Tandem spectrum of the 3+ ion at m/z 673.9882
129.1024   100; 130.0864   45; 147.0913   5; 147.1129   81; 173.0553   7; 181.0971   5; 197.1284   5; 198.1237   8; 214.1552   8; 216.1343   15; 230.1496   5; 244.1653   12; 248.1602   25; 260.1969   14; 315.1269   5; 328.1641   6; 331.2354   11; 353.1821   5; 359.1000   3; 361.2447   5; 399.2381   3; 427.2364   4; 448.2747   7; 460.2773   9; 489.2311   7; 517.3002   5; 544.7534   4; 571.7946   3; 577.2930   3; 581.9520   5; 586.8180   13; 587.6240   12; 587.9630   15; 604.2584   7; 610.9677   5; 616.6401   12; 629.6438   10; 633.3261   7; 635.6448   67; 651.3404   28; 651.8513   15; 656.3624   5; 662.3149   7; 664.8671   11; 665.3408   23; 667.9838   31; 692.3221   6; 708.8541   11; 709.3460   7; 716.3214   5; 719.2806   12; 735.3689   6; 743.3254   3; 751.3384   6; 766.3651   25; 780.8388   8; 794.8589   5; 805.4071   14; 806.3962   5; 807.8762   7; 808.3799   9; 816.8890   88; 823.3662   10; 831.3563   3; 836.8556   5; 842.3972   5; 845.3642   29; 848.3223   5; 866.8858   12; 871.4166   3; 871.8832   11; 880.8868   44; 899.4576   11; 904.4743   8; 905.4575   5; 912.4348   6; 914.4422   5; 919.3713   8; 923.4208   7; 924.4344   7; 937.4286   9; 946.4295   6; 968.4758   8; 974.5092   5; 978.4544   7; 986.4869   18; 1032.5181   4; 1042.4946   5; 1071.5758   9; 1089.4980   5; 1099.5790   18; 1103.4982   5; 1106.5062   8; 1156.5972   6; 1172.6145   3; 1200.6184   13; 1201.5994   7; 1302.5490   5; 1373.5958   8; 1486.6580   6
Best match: DGSKTDDEAVQREEEAIK
Est. probability: 99%
Modifications: none | Calculated mass: 2018.9393 Da | Matched intensity: 62% | Bonds covered: 14 of 17 | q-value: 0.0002
Ions assigned: 147.1129 -> y1 | 260.1969 -> y2 | 331.2354 -> y3 | 460.2773 -> y4 | 1172.6145 -> y10 | 586.8180 -> y10++ | 651.3404 -> y11++ | 708.8541 -> y12++ | 766.3651 -> y13++ | 816.8890 -> y14++ | 587.6240 -> y15+++ | 616.6401 -> y16+++ | 635.6448 -> y17+++ | 173.0553 -> b2 | 489.2311 -> b5 | 604.2584 -> b6 | 719.2806 -> b7 | 848.3223 -> b8 | 919.3713 -> b9 | 716.3214 -> b13++ | 780.8388 -> b14++ | 845.3642 -> b15++ | 880.8868 -> b16++ | 937.4286 -> b17++ | 129.1024 -> y1-H2O | 130.0864 -> y1-NH3 | 807.8762 -> y14-H2O++ | 808.3799 -> y14-NH3++ | 836.8556 -> b15-NH3++ | 871.8832 -> b16-H2O++ | 667.9838 -> p-H2O+++ | 198.1237 -> internal-SK-H2O | 216.1343 -> internal-SK | 230.1496 -> internal-KT | 587.9630 -> y15+++ isotope

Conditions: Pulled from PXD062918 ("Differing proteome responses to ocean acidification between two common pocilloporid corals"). Species: Stylophora pistillata. Tissue lysed in 5% SDS buffer with grinding and sonication, reduced (DTT), alkylated (IAA), ethanol-precipitated, digested with trypsin, C18 SPE desalted; label-free LC-MS/MS on Q Exactive HF (P. damicornis) and Orbitrap Fusion Lumos. Experimental condition: material: whole body tissue; treatment: seawater pCO2 ~940 ppm; time: 62 days; medium: seawater at 28 C; method: Q Exactive HF, label-free. Digestion: trypsin. Fragmentation was done with HCD.